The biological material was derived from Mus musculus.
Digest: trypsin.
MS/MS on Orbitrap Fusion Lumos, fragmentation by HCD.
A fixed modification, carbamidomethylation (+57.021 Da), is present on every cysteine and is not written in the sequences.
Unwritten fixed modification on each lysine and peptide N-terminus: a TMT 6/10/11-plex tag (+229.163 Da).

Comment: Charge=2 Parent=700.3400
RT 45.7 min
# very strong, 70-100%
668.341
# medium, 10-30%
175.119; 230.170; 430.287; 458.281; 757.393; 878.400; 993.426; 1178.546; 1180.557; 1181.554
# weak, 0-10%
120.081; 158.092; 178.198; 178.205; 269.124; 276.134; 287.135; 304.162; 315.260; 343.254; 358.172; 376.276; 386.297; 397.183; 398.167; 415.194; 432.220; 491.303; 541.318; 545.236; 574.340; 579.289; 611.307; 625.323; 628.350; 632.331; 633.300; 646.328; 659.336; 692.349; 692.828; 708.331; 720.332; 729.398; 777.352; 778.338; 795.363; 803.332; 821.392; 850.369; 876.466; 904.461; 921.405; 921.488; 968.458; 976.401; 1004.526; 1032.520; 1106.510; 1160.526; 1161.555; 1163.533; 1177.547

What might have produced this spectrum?
LDM(ox)SEFQER (99%)

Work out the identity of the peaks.
120.081 [immonium F] | 158.092 [y1-NH3] | 175.119 [y1] | 230.170 [intact tag] | 287.135 [y2-NH3] | 304.162 [y2] | 315.260 [a1] | 343.254 [b1] | 415.194 [y3-NH3] | 430.287 [a2] | 432.220 [y3] | 458.281 [b2] | 541.318 [b3-CH4SO] | 579.289 [y4] | 628.350 [b4-CH4SO] | 668.341 [prec-CH4SO²⁺] | 692.349 [b4] | 708.331 [y5] | 757.393 [b5-CH4SO] | 777.352 [y6-H2O] | 778.338 [y6-NH3] | 795.363 [y6] | 821.392 [b5] | 878.400 [y7-CH4SO] | 904.461 [b6-CH4SO] | 968.458 [b6] | 993.426 [y8-CH4SO] | 1032.520 [b7-CH4SO]

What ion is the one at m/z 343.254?
Identity of m/z 343.254: b1 - the first residue (L), charge 1+.

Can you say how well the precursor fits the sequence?
The calculated m/z equals 700.3399; accordingly, the error equals +0.2 ppm.

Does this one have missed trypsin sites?
The peptide contains none.

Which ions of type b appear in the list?
b1, b2, b4, b5 and b6.